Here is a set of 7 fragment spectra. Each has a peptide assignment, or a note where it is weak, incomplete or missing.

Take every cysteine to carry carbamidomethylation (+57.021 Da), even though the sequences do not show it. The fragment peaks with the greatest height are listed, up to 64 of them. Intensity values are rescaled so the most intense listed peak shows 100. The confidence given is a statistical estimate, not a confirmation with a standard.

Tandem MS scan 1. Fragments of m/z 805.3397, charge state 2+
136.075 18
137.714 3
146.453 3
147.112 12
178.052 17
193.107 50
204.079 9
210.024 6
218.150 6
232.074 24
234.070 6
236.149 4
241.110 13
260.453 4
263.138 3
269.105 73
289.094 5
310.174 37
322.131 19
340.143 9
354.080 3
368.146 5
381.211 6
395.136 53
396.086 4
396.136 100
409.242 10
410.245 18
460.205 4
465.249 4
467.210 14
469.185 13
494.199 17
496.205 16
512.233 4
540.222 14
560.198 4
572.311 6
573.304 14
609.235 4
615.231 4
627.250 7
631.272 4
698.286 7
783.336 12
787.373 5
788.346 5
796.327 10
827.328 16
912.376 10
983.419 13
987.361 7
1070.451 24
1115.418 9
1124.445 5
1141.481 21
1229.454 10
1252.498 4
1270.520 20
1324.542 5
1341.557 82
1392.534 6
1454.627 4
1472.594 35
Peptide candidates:
* HMAEASAECQNYAK 99%
Backbone bonds with an ion: 13 of 13; Species: Mus musculus
Explained peaks: 136.075 immonium Y, 147.112 y1, 218.150 y2, 241.110 a2, 269.105 b2, 289.094 int(CQ), 322.131 b3-H2O, 340.143 b3, 381.211 y3, 469.185 b4, 540.222 b5, 609.235 b6-H2O, 615.231 b11²⁺, 627.250 b6, 698.286 b7, 783.336 y6, 796.327 p-H2O²⁺, 827.328 b8, 912.376 y7, 983.419 y8, 987.361 b9, 1070.451 y9, 1115.418 b10, 1124.445 y10-NH3, 1141.481 y10, 1229.454 b11, 1252.498 y11-H2O, 1270.520 y11, 1324.542 y12-NH3, 1341.557 y12, 1392.534 b12, 1472.594 y13

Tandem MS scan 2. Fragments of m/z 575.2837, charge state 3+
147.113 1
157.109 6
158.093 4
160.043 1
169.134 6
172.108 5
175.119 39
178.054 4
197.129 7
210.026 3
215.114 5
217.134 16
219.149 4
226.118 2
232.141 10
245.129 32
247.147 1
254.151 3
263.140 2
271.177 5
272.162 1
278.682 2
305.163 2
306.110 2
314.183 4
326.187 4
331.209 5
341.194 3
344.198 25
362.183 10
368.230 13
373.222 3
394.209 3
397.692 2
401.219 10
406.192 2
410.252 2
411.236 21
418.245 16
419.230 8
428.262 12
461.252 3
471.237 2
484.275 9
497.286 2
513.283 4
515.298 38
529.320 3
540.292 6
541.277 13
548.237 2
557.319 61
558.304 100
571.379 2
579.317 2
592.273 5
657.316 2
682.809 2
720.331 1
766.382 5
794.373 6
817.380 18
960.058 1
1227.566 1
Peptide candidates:
* FVIHCHIPQWGSDK 90%
Backbone bonds with an ion: 10 of 13; Species: Mus musculus
Explained peaks: 147.113 y1, 219.149 a2, 247.147 b2, 397.692 b6²⁺, 406.192 y4, 497.286 b4, 592.273 y5, 657.316 b5, 682.809 y11²⁺, 720.331 y6, 766.382 a6, 794.373 b6, 817.380 y7, 1227.566 y10

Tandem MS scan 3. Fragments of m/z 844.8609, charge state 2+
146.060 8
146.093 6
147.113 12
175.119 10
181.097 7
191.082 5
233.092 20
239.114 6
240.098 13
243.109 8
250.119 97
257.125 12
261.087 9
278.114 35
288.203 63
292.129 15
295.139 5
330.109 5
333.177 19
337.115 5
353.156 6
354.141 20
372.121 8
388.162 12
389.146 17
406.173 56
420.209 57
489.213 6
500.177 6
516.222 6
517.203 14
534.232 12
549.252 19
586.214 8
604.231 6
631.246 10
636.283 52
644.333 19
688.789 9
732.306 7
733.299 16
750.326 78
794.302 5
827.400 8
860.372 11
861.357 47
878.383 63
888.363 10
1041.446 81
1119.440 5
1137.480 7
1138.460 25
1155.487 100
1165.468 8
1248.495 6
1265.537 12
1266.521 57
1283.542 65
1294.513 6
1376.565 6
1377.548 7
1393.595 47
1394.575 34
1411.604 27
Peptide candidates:
* NYQQNYQNSESGEK 99%
Backbone bonds with an ion: 11 of 13; Species: Mus musculus
Explained peaks: 147.113 y1, 243.109 int(QN), 250.119 a2, 257.125 int(QQ), 261.087 b2-NH3, 278.114 b2, 292.129 int(YQ), 333.177 y3, 388.162 b3-H2O, 389.146 b3-NH3, 406.173 b3, 420.209 y4, 516.222 b4-H2O, 517.203 b4-NH3, 534.232 b4, 549.252 y5, 631.246 b5-NH3, 636.283 y6, 733.299 y7-NH3, 750.326 y7, 794.302 b6-NH3, 860.372 y8-H2O, 861.357 y8-NH3, 878.383 y8, 1041.446 y9, 1137.480 y10-H2O, 1138.460 y10-NH3, 1155.487 y10, 1265.537 y11-H2O, 1266.521 y11-NH3, 1283.542 y11, 1393.595 y12-H2O, 1394.575 y12-NH3, 1411.604 y12

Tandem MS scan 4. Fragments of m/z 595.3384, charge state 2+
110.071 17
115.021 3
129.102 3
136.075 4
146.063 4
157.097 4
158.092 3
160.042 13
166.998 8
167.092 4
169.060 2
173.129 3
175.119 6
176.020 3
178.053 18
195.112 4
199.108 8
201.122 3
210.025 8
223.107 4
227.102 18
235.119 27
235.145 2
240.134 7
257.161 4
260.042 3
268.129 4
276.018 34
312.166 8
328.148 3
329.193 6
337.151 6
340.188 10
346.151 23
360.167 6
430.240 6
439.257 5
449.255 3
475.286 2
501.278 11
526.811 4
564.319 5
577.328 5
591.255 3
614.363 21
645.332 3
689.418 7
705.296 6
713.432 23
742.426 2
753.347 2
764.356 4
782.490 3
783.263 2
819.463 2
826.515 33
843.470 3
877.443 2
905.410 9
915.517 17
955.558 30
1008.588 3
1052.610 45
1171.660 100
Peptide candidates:
* HPEIVIATPGR 99%
Backbone bonds with an ion: 9 of 10; Species: Mus musculus
Explained peaks: 110.071 immonium H, 158.092 y1-NH3, 175.119 y1, 199.108 int(TP), 227.102 int(PE), 235.119 b2, 312.166 y3-NH3, 329.193 y3, 340.188 int(PEI), 346.151 b3-H2O, 430.240 y4, 439.257 int(PEIV), 501.278 y5, 526.811 y10²⁺, 614.363 y6, 713.432 y7, 742.426 b7-H2O, 826.515 y8, 843.470 b8-H2O, 955.558 y9, 1052.610 y10

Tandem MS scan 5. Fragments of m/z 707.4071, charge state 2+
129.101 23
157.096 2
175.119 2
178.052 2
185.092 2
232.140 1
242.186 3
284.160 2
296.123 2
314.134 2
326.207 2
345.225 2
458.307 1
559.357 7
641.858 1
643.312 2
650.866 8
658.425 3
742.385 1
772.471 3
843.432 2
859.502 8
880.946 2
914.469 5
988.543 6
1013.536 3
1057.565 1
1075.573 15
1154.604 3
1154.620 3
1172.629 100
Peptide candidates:
* IKPSESNVTILGR 99%
Backbone bonds with an ion: 12 of 12; Species: Mus musculus
Explained peaks: 157.096 int(PS-CO), 175.119 y1, 185.092 int(PS), 232.140 y2, 242.186 b2, 296.123 int(PSE-H2O), 314.134 int(PSE), 345.225 y3, 458.307 y4, 559.357 y5, 641.858 y12-H2O²⁺, 650.866 y12²⁺, 658.425 y6, 772.471 y7, 859.502 y8, 988.543 y9, 1057.565 y10-H2O, 1075.573 y10, 1154.620 y11-H2O, 1172.629 y11

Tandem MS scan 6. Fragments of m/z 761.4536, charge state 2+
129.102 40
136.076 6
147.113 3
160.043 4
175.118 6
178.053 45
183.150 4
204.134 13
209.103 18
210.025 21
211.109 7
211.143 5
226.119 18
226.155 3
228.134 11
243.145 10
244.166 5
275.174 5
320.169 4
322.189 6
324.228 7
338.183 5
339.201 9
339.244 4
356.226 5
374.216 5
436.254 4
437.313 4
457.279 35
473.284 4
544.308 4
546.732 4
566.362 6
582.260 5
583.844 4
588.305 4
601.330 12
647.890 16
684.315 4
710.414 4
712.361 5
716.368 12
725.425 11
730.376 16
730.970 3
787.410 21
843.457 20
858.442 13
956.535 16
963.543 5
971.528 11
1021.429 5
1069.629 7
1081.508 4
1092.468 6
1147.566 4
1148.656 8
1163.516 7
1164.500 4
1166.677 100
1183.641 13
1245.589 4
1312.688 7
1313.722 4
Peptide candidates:
* LNKPILLEGSPGVGK 99%
Backbone bonds with an ion: 11 of 14; Species: Mus musculus
Explained peaks: 129.102 y1-H2O, 147.113 y1, 183.150 int(PI-CO), 204.134 y2, 211.109 b2-NH3, 211.143 int(PI), 226.155 int(KP), 228.134 b2, 243.145 int(NK), 324.228 int(PIL), 339.201 b3-NH3, 356.226 b3, 436.254 b4-NH3, 437.313 int(PILL), 457.279 y5, 544.308 y6, 566.362 b5, 583.844 y12²⁺, 601.330 y7, 647.890 y13²⁺, 712.361 y8-H2O, 730.376 y8, 843.457 y9, 956.535 y10, 1069.629 y11, 1148.656 y12-H2O, 1166.677 y12

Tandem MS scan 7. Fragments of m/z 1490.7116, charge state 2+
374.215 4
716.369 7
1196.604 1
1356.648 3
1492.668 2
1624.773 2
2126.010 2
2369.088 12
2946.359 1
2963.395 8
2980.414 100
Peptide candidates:
* LQAALDNEAGGRPAMEPGNGSLDLGGDAAGR 60%
Explained peaks: 374.215 y4, 716.369 y8, 1196.604 b12, 1356.648 y15, 1624.773 b16, 2126.010 y23, 2369.088 y25, 2980.414 p

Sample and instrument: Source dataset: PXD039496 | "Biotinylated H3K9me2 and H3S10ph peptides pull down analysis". Sample origin: Mus musculus. enzyme=trypsin. Instrument | Orbitrap Fusion Lumos. Fragments with a clear isotope pattern were recalculated as singly charged ions.